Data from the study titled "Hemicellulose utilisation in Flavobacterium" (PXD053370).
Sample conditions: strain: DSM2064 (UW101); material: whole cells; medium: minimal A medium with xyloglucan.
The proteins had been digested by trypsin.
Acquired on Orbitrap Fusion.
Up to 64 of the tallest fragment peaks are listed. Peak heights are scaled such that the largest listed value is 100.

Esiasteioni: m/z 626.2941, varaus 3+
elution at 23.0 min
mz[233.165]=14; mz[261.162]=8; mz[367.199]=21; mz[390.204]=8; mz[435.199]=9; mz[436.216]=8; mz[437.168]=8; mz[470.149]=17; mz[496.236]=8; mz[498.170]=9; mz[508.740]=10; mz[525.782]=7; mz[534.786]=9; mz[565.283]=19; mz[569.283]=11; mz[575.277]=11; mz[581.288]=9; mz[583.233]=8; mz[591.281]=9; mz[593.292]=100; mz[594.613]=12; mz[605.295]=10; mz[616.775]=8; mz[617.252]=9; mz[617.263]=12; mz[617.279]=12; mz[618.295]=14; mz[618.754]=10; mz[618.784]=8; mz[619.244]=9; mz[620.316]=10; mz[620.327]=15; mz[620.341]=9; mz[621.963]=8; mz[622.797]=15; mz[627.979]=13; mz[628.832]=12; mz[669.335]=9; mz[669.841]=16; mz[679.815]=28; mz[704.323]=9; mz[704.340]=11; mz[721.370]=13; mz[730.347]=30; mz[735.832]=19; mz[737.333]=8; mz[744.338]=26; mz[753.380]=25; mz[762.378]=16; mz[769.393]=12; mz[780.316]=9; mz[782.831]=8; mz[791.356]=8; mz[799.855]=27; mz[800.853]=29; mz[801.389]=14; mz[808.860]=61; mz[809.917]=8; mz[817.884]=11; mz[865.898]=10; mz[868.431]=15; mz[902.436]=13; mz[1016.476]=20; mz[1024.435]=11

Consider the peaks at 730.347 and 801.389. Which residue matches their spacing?
Observed 71.042, residue mass 71.037, matched to alanine (A).

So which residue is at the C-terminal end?
K, lysine.

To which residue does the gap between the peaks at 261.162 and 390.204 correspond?
A difference of 129.042 is observed; it matches glutamate (E), residue mass 129.043.

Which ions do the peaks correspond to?
mz,ion
367.20,y3+ +YGK
496.24,y4+ +E
593.29,y5+ +P
730.35,y6+ +H
801.39,y7+ +A
902.44,y8+ +T
1016.48,y9+ +N
508.74,y9++
565.28,y10++ +L
622.80,y11++ +D
679.82,y12++ +N
744.34,y13++ +E
808.86,y14++ +E
261.16,b2+ +FI
390.20,b3+ +E
865.90,b15++
575.28,y5-H2O+
735.83,y13-NH3++
799.86,y14-H2O++
233.17,a2+
435.20,internal AHPE

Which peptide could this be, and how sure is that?
FIEENDLNTAHPEYGK (99%)

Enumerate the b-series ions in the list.
b2, b3 and b15.

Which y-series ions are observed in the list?
y3, y4, y5, y6, y7, y8, y9, y10, y11, y12, y13 and y14.

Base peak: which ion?
Ion: y5+. m/z: 593.292. Corresponds to the last 5 residues (PEYGK), charge 1+.